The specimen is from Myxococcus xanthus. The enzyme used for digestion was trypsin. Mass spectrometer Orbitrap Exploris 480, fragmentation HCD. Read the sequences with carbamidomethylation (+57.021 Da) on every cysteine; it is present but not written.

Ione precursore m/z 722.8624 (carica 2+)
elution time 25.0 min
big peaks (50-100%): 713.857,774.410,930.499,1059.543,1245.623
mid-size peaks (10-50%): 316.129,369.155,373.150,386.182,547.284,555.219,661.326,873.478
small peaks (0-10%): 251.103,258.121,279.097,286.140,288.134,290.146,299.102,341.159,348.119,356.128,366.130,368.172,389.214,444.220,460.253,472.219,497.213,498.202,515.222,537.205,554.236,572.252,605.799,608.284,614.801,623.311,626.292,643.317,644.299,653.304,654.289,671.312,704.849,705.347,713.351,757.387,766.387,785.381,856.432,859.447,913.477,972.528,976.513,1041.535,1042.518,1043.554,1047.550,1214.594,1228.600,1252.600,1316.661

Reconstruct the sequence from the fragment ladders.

From precursor m/z 722.8624 and charge 2+, the neutral mass comes to 1443.710 Da.

y series (read from the C-terminus; start 19.018, water plus a proton):
y2 290.146: +271.128 = a gap consistent with D + R
y3 389.214: +99.068 = V
y4 460.253: +71.039 = A
y5 547.284: +87.031 = S
y6 661.326: +114.042 = N
y7 774.410: +113.084 = L/I
y8 873.478: +99.068 = V
y9 930.499: +57.021 = G
y10 1059.543: +129.044 = E
y11 1245.623: +186.080 = W
y12 1316.661: +71.038 = A
From the final y ion to the whole peptide (MH+): 128.06 = Q

b ions, from the N-terminus, starting at a proton (1.007):
b ion 386.182: +385.175 = an unread stretch
b ion 515.222: +129.040 = E
b ion 572.252: +57.030 = G
b ion 671.312: +99.060 = V

Sequence with mass gaps: QAWEGVLNSAV[271.128]. L stands for leucine or isoleucine, which have the same mass.

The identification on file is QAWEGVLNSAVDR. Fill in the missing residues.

Gap 271.128 -> DR (271.128)
The peptide's calculated mass is 1443.711 Da.

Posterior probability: 0.99
Matched peaks: 290.146 [y2] | 389.214 [y3] | 460.253 [y4] | 547.284 [y5] | 661.326 [y6] | 774.410 [y7] | 873.478 [y8] | 930.499 [y9] | 1059.543 [y10] | 1245.623 [y11] | 623.311 [y11++] | 1316.661 [y12] | 386.182 [b3] | 515.222 [b4] | 572.252 [b5] | 671.312 [b6] | 643.317 [y6-H2O] | 644.299 [y6-NH3] | 757.387 [y7-NH3] | 913.477 [y9-NH3] | 1041.535 [y10-H2O] | 1042.518 [y10-NH3] | 1228.600 [y11-NH3] | 614.801 [y11-NH3++] | 368.172 [b3-H2O] | 369.155 [b3-NH3] | 497.213 [b4-H2O] | 498.202 [b4-NH3] | 554.236 [b5-H2O] | 555.219 [b5-NH3] | 653.304 [b6-H2O] | 654.289 [b6-NH3] | 766.387 [b7-H2O] | 1252.600 [b12-H2O] | 713.857 [precursor-H2O++] | 258.121 [internal AW] | 286.140 [internal EGV] | 288.134 [internal WE-CO] | 316.129 [internal WE] | 373.150 [internal WEG] | 472.219 [internal WEGV]